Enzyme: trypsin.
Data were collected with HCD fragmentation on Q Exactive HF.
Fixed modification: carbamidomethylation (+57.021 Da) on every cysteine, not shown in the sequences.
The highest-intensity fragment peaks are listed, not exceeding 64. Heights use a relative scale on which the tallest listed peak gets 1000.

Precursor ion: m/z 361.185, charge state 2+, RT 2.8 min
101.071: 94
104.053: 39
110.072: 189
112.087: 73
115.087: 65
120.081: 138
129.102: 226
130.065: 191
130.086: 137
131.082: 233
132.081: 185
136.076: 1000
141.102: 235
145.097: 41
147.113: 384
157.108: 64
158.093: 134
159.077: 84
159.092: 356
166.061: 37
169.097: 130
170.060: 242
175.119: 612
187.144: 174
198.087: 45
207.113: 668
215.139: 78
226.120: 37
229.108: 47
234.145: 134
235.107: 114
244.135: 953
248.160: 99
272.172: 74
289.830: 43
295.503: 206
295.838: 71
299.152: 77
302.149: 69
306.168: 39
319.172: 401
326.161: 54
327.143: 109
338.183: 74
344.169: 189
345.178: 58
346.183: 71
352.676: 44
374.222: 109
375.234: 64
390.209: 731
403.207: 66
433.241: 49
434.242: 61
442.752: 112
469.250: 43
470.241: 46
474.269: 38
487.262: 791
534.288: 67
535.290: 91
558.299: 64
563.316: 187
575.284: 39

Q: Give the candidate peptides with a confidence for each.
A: YAPAGSR
Posterior probability: 0.98

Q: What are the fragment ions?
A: 136.076 is immonium Y | 244.135 is y5²⁺ | 487.262 is y5 | 390.209 is y4 | 207.113 is a2 | 175.119 is y1 | 319.172 is y3 | 141.102 is int AP-CO | 158.093 is y1-NH3 | 169.097 is int AP | 235.107 is b2 | 112.087 is immonium R-NH3 | 302.149 is y3-NH3 | 157.108 is y1-H2O | 558.299 is y6 | 352.676 is precursor-NH3²⁺ | 469.250 is y5-H2O | 226.120 is int PAG

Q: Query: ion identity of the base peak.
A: The m/z 136.076 peak is immonium Y, meaning the immonium ion of tyrosine.

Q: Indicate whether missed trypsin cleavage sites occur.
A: None were missed.

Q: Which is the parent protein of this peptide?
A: Uncharacterized protein (CHLRE_13g564400v5, A8HRH3), residues 373 to 379.